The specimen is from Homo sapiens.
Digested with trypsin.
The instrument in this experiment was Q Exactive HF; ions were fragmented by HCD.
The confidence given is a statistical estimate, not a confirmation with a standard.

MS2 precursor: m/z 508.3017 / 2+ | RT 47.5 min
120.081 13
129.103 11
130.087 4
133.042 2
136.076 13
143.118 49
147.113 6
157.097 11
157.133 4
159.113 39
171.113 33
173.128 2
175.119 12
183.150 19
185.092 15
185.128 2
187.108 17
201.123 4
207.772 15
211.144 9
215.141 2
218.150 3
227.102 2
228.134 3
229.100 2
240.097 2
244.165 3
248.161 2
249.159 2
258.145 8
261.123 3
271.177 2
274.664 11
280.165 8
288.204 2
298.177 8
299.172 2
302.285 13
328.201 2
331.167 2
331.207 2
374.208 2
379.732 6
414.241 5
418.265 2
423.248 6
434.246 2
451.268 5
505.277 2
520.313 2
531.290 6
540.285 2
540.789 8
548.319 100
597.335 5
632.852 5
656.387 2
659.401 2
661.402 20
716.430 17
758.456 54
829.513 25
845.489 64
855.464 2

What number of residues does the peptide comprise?
It contains 9 residues.

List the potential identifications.
AVSPLPYLR
Confidence: 99%

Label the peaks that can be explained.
{"y1": 175.119, "y2": 288.204, "y3": 451.268, "y4": 548.319, "y4^2": 274.664, "y5": 661.402, "y5^2": 331.207, "y6": 758.456, "y6^2": 379.732, "y7": 845.489, "y7^2": 423.248, "b2": 171.113, "b3": 258.145, "y2-NH3": 271.177, "y4-NH3": 531.290, "y7-H2O^2": 414.241, "a2": 143.118, "int SP-CO": 157.097, "int VS-CO": 159.113, "int PL-CO": 183.150, "int SP": 185.092, "int VS": 187.108, "int PL": 211.144, "int PY": 261.123, "int SPL-H2O": 280.165, "int SPL": 298.177, "int LPY": 374.208, "Imm-Y": 136.076}

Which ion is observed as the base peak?
The ion y4 gives the peak at m/z 548.319; it corresponds to the last 4 residues (PYLR), charge 1+.